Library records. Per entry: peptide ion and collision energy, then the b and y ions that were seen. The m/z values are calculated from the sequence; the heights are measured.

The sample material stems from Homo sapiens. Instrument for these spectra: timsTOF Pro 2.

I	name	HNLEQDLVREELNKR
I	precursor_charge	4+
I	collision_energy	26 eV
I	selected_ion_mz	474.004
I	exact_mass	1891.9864
|Mass|Intensity [%]|assignment|
|:-:|:-:|:-:|
|252.109|31|b2|
|303.214|31|y2|
|311.651|51|b5^2+|
|365.193|73|b3|
|494.236|37|b4|
|522.301|64|y8^2+|
|530.341|76|y4|
|578.844|82|y9^2+|
|636.357|100|y10^2+|
|682.334|78|b11^2+|
|700.386|76|y11^2+|
|737.321|76|b6|
|788.426|55|y6|
//

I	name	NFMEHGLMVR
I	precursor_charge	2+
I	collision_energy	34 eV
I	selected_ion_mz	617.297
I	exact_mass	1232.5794
|Mass|Intensity [%]|assignment|
|:-:|:-:|:-:|
|393.159|43|b3|
|405.228|29|y3|
|518.312|41|y4|
|575.333|43|y5|
|712.392|100|y6|
|841.435|47|y7|
|972.475|56|y8|
|1059.475|94|b9|
//

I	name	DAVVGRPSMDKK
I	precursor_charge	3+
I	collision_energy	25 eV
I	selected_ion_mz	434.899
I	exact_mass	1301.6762
|Mass|Intensity [%]|assignment|
|:-:|:-:|:-:|
|275.208|48|y2|
|286.140|88|b3|
|459.745|78|y8^2+|
|509.279|100|y9^2+|
|558.813|75|y10^2+|
|594.332|47|y11^2+|
|705.360|60|y6|
|918.483|20|y8|
|1017.551|9|y9|
//

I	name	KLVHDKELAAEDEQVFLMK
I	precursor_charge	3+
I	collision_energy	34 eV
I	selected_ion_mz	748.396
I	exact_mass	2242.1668
|Mass|Intensity [%]|assignment|
|:-:|:-:|:-:|
|242.186|40|b2|
|278.153|52|y2|
|341.255|26|b3|
|361.221|29|b6^2+|
|391.237|11|y3|
|425.743|30|b7^2+|
|478.314|40|b4|
|482.285|49|b8^2+|
|505.255|10|y8^2+|
|517.803|100|b9^2+|
|538.306|54|y4|
|553.322|53|b10^2+|
|569.776|72|y9^2+|
|593.341|8|b5|
|605.295|44|y10^2+|
|617.843|78|b11^2+|
|637.374|33|y5|
|675.357|78|b12^2+|
|697.355|45|y12^2+|
|721.436|12|b6|
|739.878|45|b13^2+|
|765.433|8|y6|
|803.907|31|b14^2+|
|825.924|34|y14^2+|
|850.478|30|b7|
|853.441|34|b15^2+|
|894.475|29|y7|
|926.976|55|b16^2+|
|951.967|11|y16^2+|
|963.562|28|b8|
|983.518|43|b17^2+|
|1001.501|37|y17^2+|
|1009.502|47|y8|
|1034.599|37|b9|
|1049.038|25|b18^2+|
|1058.043|32|y18^2+|
|1138.545|38|y9|
|1209.582|34|y10|
|1280.619|39|y11|
//

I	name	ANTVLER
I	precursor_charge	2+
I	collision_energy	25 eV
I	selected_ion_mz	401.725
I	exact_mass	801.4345
|Mass|Intensity [%]|assignment|
|:-:|:-:|:-:|
|287.135|95|b3|
|304.162|45|y2|
|417.246|100|y3|
|499.287|58|b5|
|516.314|55|y4|
//